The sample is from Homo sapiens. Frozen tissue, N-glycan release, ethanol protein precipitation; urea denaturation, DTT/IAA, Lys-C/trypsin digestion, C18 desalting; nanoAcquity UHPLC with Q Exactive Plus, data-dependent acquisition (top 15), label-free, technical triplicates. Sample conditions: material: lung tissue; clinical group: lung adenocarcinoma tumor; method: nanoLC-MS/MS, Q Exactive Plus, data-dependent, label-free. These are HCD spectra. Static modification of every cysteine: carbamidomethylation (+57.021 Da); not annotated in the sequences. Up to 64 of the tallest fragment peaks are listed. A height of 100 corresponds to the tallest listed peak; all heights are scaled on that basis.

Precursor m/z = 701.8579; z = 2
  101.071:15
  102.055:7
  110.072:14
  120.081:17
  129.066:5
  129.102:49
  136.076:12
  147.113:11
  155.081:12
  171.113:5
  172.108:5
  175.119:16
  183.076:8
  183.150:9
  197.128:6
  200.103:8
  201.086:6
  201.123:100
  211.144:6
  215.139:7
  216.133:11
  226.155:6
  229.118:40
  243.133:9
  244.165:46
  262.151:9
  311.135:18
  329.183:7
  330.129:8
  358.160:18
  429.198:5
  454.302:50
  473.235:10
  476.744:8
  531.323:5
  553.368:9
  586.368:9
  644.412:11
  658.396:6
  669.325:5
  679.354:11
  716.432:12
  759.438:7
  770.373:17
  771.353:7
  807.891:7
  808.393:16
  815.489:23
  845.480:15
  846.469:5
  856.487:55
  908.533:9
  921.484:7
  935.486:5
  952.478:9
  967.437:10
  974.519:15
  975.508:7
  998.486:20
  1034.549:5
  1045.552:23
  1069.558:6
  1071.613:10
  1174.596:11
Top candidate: DLEAEEYVPLPK (near certain, 99%)
Theoretical neutral mass: 1401.7028 Da | Mass error: -1.1 ppm | Intensity explained: 48% | Protein's organism: Homo sapiens | Precursor neutral mass: 1401.701 Da | Residues the ladder does not order: D1-L2, P9-L10
Annotation: 147.113 (y1), 244.165 (y2), 454.302 (y4), 553.368 (y5), 716.432 (y6), 845.480 (y7), 974.519 (y8), 1045.552 (y9), 1174.596 (y10), 229.118 (b2), 358.160 (b3), 429.198 (b4), 129.102 (y1-H2O), 226.155 (y2-H2O), 201.123 (a2), 330.129 (internal EAE), 102.055 (imm. E), 136.076 (imm. Y)